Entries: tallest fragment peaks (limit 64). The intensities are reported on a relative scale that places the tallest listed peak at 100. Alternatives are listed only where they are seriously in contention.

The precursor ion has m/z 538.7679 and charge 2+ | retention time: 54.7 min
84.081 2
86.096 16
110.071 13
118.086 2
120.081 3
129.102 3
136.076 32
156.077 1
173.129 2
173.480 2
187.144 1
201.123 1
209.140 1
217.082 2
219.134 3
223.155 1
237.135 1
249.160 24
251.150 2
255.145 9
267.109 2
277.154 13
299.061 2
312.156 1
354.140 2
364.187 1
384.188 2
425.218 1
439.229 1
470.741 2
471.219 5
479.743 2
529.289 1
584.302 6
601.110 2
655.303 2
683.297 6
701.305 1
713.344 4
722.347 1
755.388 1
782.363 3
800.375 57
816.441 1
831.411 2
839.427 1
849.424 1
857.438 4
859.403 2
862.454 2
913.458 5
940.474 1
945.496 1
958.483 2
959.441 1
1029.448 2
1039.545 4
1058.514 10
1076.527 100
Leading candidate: YLSELSEHV
Confidence: confident
Mods: none
Chemical formula: C48H73N11O17
Theoretical neutral mass: 1075.5186 Da
Precursor error: +2.5 ppm
Intensity explained: 80%
Bonds covered: 8 of 8
Protein's organism: Homo sapiens
Order not shown by the fragments: none
Fragment matches:
m/z 1076.527: prec
m/z 800.375: y7
m/z 136.076: Imm-Y
m/z 249.160: a2
m/z 86.096: Imm-L/I
m/z 110.071: Imm-H
m/z 277.154: b2
m/z 255.145: y2
m/z 584.302: y5
m/z 913.458: y8
m/z 471.219: y4
m/z 713.344: y6
m/z 782.363: y7-H2O
m/z 217.082: SE internal
m/z 173.129: LS-CO internal
m/z 118.086: y1
m/z 384.188: y3
m/z 267.109: EH internal
m/z 354.140: SEH internal
m/z 364.187: b3
m/z 201.123: LS internal
m/z 959.441: b8
m/z 237.135: y2-H2O

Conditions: Organism: Homo sapiens. Sample conditions: run type: fraction series; strain: SK-N-MC expressing HLA-A*02:01; material: cells; health: Ewing sarcoma; treatment: untreated; extract: HLA class I peptides (bb7.2 immunoprecipitation); fraction: 9. No protease digestion was performed before the peptides were measured. Note that the instrument was Orbitrap Fusion.